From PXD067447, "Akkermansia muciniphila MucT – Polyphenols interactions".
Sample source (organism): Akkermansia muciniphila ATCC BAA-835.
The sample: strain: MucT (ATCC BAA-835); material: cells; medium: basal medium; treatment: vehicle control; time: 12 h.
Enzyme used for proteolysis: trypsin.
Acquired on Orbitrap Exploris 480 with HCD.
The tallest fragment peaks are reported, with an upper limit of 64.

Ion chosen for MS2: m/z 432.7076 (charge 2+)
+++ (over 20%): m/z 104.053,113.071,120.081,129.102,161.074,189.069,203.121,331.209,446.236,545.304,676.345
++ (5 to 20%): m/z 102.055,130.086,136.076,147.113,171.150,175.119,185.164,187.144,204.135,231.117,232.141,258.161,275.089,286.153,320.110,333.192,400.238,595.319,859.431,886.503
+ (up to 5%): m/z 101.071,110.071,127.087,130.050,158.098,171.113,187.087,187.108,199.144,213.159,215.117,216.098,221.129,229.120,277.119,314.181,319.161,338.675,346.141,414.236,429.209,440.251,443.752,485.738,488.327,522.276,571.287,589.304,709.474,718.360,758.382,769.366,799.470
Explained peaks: 175.119: y1 | 232.141: y2 | 331.209: y3 | 446.236: y4 | 545.304: y5 | 676.345: y6 | 338.675: y6++ | 189.069: b2 | 320.110: b3 | 314.181: y3-NH3 | 429.209: y4-NH3 | 161.074: a2 | 203.121: MV-CO internal | 231.117: MV internal | 346.141: MVD internal | 104.053: imm M
Possible identities:
1. GMMVDVGR	high, 99%
Modifications: none
Intensity explained: 60%
Cleavages seen: 6 of 7
From protein: beta-N-acetylhexosaminidase (Amuc_1032, B2UQX3)
Protein positions: 112-119
Observed mass: 863.401 Da